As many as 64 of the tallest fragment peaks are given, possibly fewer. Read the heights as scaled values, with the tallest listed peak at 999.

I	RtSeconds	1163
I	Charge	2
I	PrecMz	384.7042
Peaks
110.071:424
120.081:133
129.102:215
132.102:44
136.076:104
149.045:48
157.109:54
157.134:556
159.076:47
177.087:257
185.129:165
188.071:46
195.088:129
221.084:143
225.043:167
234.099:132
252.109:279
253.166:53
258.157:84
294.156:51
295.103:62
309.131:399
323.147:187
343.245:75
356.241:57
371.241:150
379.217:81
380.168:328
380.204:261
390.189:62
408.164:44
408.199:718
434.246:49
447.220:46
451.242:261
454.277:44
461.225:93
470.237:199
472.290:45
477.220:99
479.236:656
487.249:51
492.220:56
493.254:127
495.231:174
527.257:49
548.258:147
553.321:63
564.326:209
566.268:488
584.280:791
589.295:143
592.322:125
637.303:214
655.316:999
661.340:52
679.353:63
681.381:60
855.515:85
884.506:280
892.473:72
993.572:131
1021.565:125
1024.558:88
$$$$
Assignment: LAGGHGVSA
Est. probability: 99%
Next best: nothing close
Mods: none
Formula: C32H53N11O11
Precursor mass error: +1.6 ppm
Intensity explained: 49%
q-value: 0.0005
From protein: FH1/FH2 domain-containing protein 1 (FHOD1, Q9Y613)
Protein positions: 636-644
Residues whose order the peaks leave open: H5-G6
Interpreted peaks: 110.071 is imm H, 157.134 is a2+, 159.076 is y2-H2O+, 177.087 is y2+, 185.129 is b2+, 252.109 is int. GGH, 294.156 is int. HGV, 309.131 is int. GGHG, 323.147 is int. AGGH, 470.237 is y5+, 493.254 is b6+, 527.257 is y6+, 564.326 is a7+, 566.268 is y7-H2O+, 584.280 is y7+, 592.322 is b7+, 637.303 is y8-H2O+, 655.316 is y8+, 661.340 is b8-H2O+, 679.353 is b8+

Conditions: The analysed material came from Homo sapiens. Conditions of this sample: material: primary tumor tissue (colon); clinical group: colorectal adenocarcinoma; extract: HLA class I peptides (W6/32 immunoprecipitation). Note that the peptides were measured with no protease digestion. The instrument in this experiment was Orbitrap Ascend.